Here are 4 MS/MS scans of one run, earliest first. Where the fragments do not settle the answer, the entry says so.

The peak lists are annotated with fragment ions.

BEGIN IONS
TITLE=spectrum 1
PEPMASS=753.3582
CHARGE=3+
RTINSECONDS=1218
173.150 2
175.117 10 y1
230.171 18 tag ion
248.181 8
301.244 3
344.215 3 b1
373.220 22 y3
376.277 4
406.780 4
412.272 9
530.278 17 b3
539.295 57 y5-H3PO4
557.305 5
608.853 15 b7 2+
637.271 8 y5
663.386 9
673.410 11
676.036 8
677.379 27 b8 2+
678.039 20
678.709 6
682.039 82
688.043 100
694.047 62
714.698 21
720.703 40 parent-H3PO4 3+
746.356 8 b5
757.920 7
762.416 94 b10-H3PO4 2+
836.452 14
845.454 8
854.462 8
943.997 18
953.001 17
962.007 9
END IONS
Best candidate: [TMT6plex]-NADSEIK[TMT6plex]HST[Phospho]PS[Phospho]PTR
Confidence: 95%
Other possibilities: n/a
Modifications: a TMT 6/10/11-plex tag on the N-terminus, a TMT 6/10/11-plex tag on K7, phosphorylation on T10 and phosphorylation on S12
Calculated monoisotopic mass: 2257.0547 Da
Explained intensity: 42%
Taxon: Homo sapiens

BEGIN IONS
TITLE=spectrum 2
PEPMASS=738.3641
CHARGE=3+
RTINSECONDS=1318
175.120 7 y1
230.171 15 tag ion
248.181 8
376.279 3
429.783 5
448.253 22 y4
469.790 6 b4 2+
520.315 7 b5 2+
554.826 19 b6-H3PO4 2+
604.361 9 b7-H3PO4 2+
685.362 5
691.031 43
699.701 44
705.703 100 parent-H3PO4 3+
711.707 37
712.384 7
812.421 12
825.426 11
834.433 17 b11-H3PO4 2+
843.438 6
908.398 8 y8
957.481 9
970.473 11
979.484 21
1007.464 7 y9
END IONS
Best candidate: [TMT6plex]-YK[TMT6plex]STTS[Phospho]VSEEDVSSR
Confidence: 90%
Other possibilities: [TMT6plex]-YK[TMT6plex]STT[Phospho]SVSEEDVSSR - 5%
Modifications: a TMT 6/10/11-plex tag on the N-terminus, a TMT 6/10/11-plex tag on K2 and phosphorylation on S6
Calculated monoisotopic mass: 2212.0666 Da
Explained intensity: 49%
Taxon: Homo sapiens

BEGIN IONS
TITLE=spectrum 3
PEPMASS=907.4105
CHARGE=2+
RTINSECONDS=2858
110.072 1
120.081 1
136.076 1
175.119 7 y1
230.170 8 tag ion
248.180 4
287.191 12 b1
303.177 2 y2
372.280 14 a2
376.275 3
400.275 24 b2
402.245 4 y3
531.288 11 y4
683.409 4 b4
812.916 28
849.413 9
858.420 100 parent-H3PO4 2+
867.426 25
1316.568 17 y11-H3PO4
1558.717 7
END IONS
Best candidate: [TMT6plex]-GLPWS[Phospho]C[Carbamidomethyl]SADEVQR
Confidence: 50%
Other possibilities: [TMT6plex]-GLPWSC[Carbamidomethyl]S[Phospho]ADEVQR - 50%
Taxon: Homo sapiens

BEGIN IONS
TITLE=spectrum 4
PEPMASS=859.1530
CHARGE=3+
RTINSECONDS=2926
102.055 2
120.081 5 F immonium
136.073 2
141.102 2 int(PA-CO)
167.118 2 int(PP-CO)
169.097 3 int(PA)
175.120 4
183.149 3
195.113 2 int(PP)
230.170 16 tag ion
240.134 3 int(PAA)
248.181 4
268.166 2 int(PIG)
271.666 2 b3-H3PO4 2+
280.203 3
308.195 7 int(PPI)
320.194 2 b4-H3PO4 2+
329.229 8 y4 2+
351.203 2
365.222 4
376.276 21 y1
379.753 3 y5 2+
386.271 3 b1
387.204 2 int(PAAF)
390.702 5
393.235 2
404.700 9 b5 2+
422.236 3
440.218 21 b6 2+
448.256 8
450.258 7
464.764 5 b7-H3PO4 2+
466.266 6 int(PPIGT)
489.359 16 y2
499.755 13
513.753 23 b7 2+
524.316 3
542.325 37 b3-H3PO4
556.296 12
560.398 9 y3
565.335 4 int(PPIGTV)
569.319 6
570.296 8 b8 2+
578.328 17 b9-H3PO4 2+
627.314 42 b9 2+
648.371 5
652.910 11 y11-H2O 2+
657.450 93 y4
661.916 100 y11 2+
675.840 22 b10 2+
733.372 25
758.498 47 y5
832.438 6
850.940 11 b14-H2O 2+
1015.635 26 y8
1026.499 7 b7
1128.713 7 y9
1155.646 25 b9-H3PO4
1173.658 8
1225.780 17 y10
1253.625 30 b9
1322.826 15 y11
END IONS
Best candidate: [TMT6plex]-RSS[Phospho]PAAFINPPIGTVTPALK[TMT6plex]
Confidence: 75%
Other possibilities: [TMT6plex]-RS[Phospho]SPAAFINPPIGTVTPALK[TMT6plex] - 20%
Taxon: Homo sapiens

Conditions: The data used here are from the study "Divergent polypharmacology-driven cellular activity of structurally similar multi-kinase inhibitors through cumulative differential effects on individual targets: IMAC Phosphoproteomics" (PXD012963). The sample comes from Homo sapiens. The study compares two structurally related multi-kinase inhibitors, foretinib and cabozantinib, in lung cancer cells to explain their different anticancer activity. This dataset holds IMAC phosphoproteomics of H1155 cells treated with either drug or DMSO in duplicate, with all six samples combined in one TMT 6-plex pool and split into fractions. H1155 cells treated 3 h with 1 µM drug or DMSO; TMT 6-plex labelling, basic pH reversed-phase fractionation into 12 fractions, IMAC phosphopeptide enrichment; nano C18 LC, 120 min gradient, Q Exactive Plus data-dependent MS/MS. Experimental condition: strain: NCI-H1155; material: cells; health: lung cancer cell line; dose: 1 µM; time: 3 h; extract: IMAC phosphopeptide enrichment; tmt channels: DMSO vehicle, foretinib, cabozantinib (duplicates each). Protease for the digest: trypsin.